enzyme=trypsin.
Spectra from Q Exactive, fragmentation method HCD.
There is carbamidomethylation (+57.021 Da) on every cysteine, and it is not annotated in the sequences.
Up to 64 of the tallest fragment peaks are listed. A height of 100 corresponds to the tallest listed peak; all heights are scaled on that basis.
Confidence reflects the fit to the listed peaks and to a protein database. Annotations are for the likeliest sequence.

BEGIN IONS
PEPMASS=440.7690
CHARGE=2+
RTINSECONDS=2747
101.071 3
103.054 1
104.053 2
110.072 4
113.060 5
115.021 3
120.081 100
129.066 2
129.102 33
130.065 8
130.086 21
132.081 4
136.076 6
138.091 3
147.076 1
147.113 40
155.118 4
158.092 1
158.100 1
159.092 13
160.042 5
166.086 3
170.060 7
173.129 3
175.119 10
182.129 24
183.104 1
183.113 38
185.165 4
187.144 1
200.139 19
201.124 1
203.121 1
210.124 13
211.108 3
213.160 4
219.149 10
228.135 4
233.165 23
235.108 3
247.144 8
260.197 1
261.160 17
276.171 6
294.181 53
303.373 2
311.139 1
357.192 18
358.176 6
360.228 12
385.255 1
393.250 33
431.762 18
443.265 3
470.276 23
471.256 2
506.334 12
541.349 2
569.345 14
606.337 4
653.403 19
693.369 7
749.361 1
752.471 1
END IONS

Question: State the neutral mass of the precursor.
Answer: From (m/z − 1.00728) × 2 we get 879.523 Da.

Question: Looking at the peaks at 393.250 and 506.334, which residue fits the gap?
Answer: Spacing 113.084 -> leucine or isoleucine (L/I), residue mass 113.084.

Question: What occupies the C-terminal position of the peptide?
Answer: Lysine, written K.

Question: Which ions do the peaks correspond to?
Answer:
120.081  Imm-F
294.181  y2+
147.113  y1+
393.250  y3+
129.102  y1-H2O+
233.165  FI-CO internal
470.276  b4-H2O+
130.086  y1-NH3+
200.139  a2+
653.403  y5+
431.762  precursor-H2O++
357.192  b3-H2O+
261.160  FI internal
569.345  b5-H2O+
210.124  b2-H2O+
506.334  y4+
360.228  VFI internal
219.149  VF-CO internal
247.144  VF internal
276.171  y2-H2O+
358.176  b3-NH3+
213.160  IV internal
185.165  IV-CO internal
228.135  b2+
101.071  a1+
211.108  b2-NH3+
471.256  b4-NH3+
752.471  y6+

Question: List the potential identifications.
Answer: QVFIVFK
Certainty: almost certain
Next best: none

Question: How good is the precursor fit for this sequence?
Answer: Error +1.8 ppm vs. calculated m/z 440.7682.